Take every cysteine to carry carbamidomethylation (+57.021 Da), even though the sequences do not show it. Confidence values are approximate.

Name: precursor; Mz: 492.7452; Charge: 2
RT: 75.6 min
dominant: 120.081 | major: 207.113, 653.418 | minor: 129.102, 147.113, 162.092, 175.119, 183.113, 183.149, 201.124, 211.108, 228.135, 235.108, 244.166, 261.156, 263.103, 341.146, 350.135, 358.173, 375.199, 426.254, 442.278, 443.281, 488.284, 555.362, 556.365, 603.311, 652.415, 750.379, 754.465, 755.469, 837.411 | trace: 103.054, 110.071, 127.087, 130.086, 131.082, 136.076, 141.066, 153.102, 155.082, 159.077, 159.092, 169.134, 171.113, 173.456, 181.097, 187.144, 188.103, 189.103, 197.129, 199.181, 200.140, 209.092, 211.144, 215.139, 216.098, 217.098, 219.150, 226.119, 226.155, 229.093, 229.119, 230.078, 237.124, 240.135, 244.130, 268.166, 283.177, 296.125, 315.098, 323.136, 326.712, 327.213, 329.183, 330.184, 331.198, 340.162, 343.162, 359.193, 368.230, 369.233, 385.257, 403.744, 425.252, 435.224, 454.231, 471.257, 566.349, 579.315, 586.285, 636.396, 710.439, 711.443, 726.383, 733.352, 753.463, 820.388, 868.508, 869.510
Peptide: FSFDINNK (0.99)
Mods: none; Chemical formula: C45H65N11O14; Monoisotopic mass: 983.4712 Da; Share of listed intensity explained: 51%; Cleavages seen: 7 of 7; Protein's organism: Fusobacterium nucleatum; Neutral mass: 983.476 Da; Residues whose order the peaks leave open: none
Ions assigned:
120.081 → imm(F)
129.102 → y1-H2O
130.086 → y1-NH3
147.113 → y1
200.140 → IN-CO internal
201.124 → DI-CO internal
207.113 → a2
217.098 → b2-H2O
228.135 → IN internal
229.093 → NN internal
229.119 → DI internal
235.108 → b2
244.130 → y2-NH3
261.156 → y2
263.103 → FD internal
343.162 → DIN internal
350.135 → SFD internal
358.173 → y3-NH3
375.199 → y3
471.257 → y4-NH3
488.284 → y4
586.285 → y5-NH3
603.311 → y5
733.352 → y6-NH3
750.379 → y6
820.388 → y7-NH3
837.411 → y7

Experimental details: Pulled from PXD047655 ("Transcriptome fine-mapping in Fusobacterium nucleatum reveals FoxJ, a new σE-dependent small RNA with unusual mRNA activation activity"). Taxonomy: Fusobacterium nucleatum subsp. nucleatum ATCC 23726. Sample details: strain: ATCC 23726; material: cells; genome: NZ_CP028109.1. Protease: trypsin. MS2 spectra: HCD, acquired on Orbitrap Fusion.